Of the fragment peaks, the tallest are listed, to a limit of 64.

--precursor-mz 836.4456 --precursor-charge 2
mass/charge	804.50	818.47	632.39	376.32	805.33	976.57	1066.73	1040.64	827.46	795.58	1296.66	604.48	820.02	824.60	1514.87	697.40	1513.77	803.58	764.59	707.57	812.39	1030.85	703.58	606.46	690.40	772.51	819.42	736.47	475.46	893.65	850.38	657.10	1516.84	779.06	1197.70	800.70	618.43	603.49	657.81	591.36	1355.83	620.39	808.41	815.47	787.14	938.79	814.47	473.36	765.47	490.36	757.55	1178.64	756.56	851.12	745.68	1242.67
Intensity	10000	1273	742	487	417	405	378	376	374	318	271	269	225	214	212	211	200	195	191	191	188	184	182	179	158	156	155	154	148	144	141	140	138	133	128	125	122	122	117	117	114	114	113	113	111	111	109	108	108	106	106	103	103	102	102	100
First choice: (+229.16)-SISDM(+15.99)WTMVK(+229.16)
Certainty: 90%
PTMs: a TMT 6/10/11-plex tag on the N-terminus, oxidation on M5 and a TMT 6/10/11-plex tag on K10
Elemental formula: C68[13C]8H124N14[15N]2O21S2
Mass error: -0.7 ppm
Share of listed intensity explained: 13%
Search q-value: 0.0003
Source protein: Nuclear pore complex protein Nup93 (NUP93, Q8N1F7)
Protein's organism: Homo sapiens
Precursor neutral mass: 1670.877 Da
Stretches of unproven order: S1-D4, M5-T7, M8-V9
Fragment assignments: y1 376.32 | a4 604.48 | b4 632.39 | p-H2O++ 827.46 | y6 1040.64 | b7 1066.73 | b9 1296.66

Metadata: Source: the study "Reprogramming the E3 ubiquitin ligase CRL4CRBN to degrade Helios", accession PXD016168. Species: Homo sapiens. Sample conditions: run type: fraction series; strain: Jurkat; material: cells; health: T-cell acute lymphoblastic leukemia cell line; time: 4 hours; tmt channels: vehicle (DMSO) x3, ALV1 1 µM, ALV2 1 µM; fraction: 23. Proteins were subjected to digestion with trypsin. Fragmentation: CID; instrument: Orbitrap Fusion Lumos. Fragment tolerance: 0.5 m/z.